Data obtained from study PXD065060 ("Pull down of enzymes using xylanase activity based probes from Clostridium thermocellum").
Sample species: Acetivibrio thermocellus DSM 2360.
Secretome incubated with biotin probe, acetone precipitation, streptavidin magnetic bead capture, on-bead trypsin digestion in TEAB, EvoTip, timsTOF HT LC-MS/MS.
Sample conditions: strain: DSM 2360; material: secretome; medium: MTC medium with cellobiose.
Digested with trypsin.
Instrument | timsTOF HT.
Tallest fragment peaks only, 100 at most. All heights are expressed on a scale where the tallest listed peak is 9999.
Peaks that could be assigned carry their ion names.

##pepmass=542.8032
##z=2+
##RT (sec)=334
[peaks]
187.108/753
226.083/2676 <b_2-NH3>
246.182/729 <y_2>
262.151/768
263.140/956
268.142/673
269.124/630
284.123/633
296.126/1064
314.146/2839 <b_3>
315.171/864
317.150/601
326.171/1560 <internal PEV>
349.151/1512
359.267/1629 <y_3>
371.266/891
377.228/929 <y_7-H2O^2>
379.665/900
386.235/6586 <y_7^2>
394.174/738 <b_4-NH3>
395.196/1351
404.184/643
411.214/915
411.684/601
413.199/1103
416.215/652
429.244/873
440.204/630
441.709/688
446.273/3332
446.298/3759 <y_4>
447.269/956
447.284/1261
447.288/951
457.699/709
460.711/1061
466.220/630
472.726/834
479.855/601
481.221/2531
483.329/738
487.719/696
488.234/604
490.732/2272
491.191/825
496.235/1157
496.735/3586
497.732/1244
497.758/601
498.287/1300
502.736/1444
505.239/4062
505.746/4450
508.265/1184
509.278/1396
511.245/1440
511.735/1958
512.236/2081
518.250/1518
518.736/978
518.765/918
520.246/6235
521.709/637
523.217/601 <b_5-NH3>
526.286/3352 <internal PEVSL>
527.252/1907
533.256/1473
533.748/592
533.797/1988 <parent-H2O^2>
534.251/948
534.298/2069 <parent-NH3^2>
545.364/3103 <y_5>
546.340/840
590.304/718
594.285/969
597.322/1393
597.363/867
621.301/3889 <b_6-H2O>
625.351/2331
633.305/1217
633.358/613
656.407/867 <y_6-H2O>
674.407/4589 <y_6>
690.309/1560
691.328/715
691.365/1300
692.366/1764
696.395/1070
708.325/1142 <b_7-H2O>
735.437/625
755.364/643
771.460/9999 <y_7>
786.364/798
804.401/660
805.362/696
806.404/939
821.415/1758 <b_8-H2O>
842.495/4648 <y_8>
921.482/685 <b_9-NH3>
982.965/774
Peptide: QNAPEVSLVK (prob. 99%)
Elemental formula: C47H81N13O16 | Calculated mass: 1083.5924 Da | Error: -0.5 ppm | Bonds covered: 7 of 9 | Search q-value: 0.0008 | Protein: Periplasmic binding protein/LacI transcriptional regulator (Cthe_0393, A3DCF2) | Position in protein: 189-198 | Order taken from the database: Q1-N2, V9-K10